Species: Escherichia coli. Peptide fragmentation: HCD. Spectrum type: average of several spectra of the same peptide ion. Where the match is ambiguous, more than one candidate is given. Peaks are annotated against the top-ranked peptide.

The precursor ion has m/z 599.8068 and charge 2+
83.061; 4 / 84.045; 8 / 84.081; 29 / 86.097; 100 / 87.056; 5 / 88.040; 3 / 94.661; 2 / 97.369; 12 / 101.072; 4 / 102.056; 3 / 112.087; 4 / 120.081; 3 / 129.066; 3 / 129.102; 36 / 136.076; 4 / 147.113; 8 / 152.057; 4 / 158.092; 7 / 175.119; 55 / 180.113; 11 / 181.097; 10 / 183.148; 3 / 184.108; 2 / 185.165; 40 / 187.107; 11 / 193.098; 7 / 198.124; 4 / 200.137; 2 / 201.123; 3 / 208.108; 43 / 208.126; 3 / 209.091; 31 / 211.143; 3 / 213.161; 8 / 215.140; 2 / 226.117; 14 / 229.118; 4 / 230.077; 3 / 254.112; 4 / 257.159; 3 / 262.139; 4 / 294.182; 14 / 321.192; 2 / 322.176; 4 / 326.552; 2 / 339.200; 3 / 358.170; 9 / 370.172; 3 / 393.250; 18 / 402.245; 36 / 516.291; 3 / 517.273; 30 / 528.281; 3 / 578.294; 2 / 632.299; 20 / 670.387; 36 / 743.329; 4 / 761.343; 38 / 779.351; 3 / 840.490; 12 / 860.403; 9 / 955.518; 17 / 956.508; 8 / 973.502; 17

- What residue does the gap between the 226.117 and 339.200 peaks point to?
  They sit 113.083 apart, and that matches leucine or isoleucine (L/I) (residue mass 113.084).

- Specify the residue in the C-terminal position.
  Arginine (R).

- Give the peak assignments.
  84.045 (immonium E-H2O), 86.097 (immonium L/I), 87.056 (immonium N), 88.040 (immonium D), 101.072 (a1), 102.056 (immonium E), 112.087 (immonium R-NH3), 158.092 (y1-NH3), 175.119 (y1), 183.148 (PL-CO internal), 185.165 (LV-CO internal), 198.124 (a2), 201.123 (VE-CO internal), 208.108 (b2-H2O), 209.091 (b2-NH3), 211.143 (PL internal), 213.161 (LV internal), 226.117 (b2), 229.118 (VE internal), 230.077 (N(deam)N internal), 321.192 (b3-H2O), 322.176 (b3-NH3), 339.200 (b3), 402.245 (y3), 517.273 (y4), 632.299 (y5), 743.329 (y6-H2O), 761.343 (y6), 779.351 (b7-H2O), 860.403 (y7), 973.502 (y8)

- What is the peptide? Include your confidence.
  QPLVEDN(deam)NIR
Match confidence: 98%